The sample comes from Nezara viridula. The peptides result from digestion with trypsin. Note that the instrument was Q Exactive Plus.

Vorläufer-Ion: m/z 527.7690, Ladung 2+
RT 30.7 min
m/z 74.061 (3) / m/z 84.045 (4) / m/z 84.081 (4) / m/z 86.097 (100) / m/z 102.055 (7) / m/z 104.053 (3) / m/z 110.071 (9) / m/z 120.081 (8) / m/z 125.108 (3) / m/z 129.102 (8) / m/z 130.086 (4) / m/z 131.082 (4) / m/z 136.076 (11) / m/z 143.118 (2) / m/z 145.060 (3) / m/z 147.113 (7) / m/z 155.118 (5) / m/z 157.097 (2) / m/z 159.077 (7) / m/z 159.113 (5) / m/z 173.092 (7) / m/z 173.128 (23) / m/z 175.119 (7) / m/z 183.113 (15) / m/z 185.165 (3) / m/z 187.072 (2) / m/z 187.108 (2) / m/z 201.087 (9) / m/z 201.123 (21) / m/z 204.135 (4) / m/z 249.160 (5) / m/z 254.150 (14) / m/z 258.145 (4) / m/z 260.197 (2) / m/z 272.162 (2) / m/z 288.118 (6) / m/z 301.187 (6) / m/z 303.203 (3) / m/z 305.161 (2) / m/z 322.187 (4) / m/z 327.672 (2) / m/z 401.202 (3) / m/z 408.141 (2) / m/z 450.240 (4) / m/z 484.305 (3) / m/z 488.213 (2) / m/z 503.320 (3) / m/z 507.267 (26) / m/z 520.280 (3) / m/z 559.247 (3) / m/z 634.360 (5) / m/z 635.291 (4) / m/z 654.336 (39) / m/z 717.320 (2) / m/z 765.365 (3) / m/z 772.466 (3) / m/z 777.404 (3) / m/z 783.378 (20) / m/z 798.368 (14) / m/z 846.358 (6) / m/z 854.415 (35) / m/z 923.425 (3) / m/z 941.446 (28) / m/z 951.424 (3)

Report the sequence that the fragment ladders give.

The 2+ precursor ion, m/z 527.7690, has neutral mass 1053.523 Da.

From the C-terminus, the y series, with water plus one proton (19.018) as its origin:
y1 175.119: +156.101 = R
y2 322.187: +147.068 = F
y4 507.267: +185.080 = a mass that would fit A + N, or G + Q
y5 654.336: +147.069 = F
y6 783.378: +129.042 = E
y7 854.415: +71.037 = A
y8 941.446: +87.031 = S
Step from the final y ion to the whole peptide (MH+): 113.08 = L/I

For the b series, read from the N-terminus and start from a proton (1.007):
b2 201.123: +200.116 = a mass that would fit L/I + S, or T + V
b3 272.162: +71.039 = A
b4 401.202: +129.040 = E

These singly charged ions give only part of the sequence: LSAEF[gap 185.080]FR. L stands for leucine or isoleucine, which have the same mass.

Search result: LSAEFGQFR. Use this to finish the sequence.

The gap of 185.080 is GQ, calculated 185.080.
Peptide mass: 1053.524 Da (calculated).

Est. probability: 0.99
Peak labels:
m/z 84.045: E-H2O immonium
m/z 86.097: L/I immonium
m/z 102.055: E immonium
m/z 120.081: F immonium
m/z 131.082: int. SA-CO
m/z 159.077: int. SA
m/z 173.092: int. AE-CO
m/z 173.128: a(2)
m/z 175.119: y(1)
m/z 183.113: b(2)-H2O
m/z 201.087: int. AE
m/z 201.123: b(2)
m/z 254.150: b(3)-H2O
m/z 272.162: b(3)
m/z 288.118: int. SAE
m/z 305.161: y(2)-NH3
m/z 322.187: y(2)
m/z 327.672: y(5)++
m/z 401.202: b(4)
m/z 507.267: y(4)
m/z 654.336: y(5)
m/z 765.365: y(6)-H2O
m/z 783.378: y(6)
m/z 854.415: y(7)
m/z 941.446: y(8)